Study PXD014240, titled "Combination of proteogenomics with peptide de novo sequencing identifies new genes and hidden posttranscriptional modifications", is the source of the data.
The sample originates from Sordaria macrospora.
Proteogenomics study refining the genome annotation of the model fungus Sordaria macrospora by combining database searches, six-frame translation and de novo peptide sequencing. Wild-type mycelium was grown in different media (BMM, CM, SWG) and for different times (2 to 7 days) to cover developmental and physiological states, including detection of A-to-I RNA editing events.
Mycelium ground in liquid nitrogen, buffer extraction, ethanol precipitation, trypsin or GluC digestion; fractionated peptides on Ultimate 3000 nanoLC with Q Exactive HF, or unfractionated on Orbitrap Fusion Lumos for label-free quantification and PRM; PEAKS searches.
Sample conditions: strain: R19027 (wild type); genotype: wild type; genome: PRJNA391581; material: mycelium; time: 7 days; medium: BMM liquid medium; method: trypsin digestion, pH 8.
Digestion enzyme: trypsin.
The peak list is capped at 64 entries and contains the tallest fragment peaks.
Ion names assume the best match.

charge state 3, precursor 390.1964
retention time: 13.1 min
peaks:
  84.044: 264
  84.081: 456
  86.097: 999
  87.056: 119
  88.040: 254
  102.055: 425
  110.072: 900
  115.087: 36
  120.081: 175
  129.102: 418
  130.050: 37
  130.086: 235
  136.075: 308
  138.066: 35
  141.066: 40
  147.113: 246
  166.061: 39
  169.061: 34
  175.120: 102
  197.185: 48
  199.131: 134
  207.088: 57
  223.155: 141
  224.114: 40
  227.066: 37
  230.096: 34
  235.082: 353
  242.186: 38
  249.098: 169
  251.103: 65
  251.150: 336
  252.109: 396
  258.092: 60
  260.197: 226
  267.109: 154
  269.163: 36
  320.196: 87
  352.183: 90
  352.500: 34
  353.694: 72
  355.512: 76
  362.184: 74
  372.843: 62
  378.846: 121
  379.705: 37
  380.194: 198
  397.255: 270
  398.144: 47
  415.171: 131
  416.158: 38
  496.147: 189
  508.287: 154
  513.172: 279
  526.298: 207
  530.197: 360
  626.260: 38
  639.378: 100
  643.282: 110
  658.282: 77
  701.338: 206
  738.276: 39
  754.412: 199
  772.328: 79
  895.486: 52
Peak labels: 84.04 (imm(E-H2O)); 84.08 (imm(K-NH3)); 86.10 (imm(L/I)); 87.06 (a1); 88.04 (imm(D)); 102.06 (imm(E)); 110.07 (imm(H)); 129.10 (y1-H2O); 130.09 (y1-NH3); 136.08 (imm(Y)); 147.11 (y1); 199.13 (y3++); 223.16 (internal HL-CO); 224.11 (a2); 235.08 (b2-NH3); 242.19 (y2-H2O); 249.10 (internal EH-H2O); 251.15 (internal HL); 252.11 (b2); 260.20 (y2); 267.11 (internal EH); 320.20 (y5++); 352.18 (y8+++); 362.18 (internal LEH-H2O); 380.19 (internal LEH); 397.26 (y3); 398.14 (b3-NH3); 415.17 (b3); 416.16 (internal HYD); 508.29 (y4-H2O); 513.17 (b4-NH3); 526.30 (y4); 530.20 (b4); 626.26 (b5-NH3); 639.38 (y5); 643.28 (b5); 754.41 (y6); 772.33 (b6)
Suggested sequence: NHYDLEHLK - high, 99%
Formula: C52H77N15O16 | Precursor mass error: +0.1 ppm | Explained intensity: 83% | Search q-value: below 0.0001 | Protein match: adenosine kinase (SMACR_08849, A0A8S8ZX77) | Position in protein: 249-257 | Protein's organism: Sordaria macrospora | Neutral mass: 1167.567 Da | Termini: one end was not made by the enzyme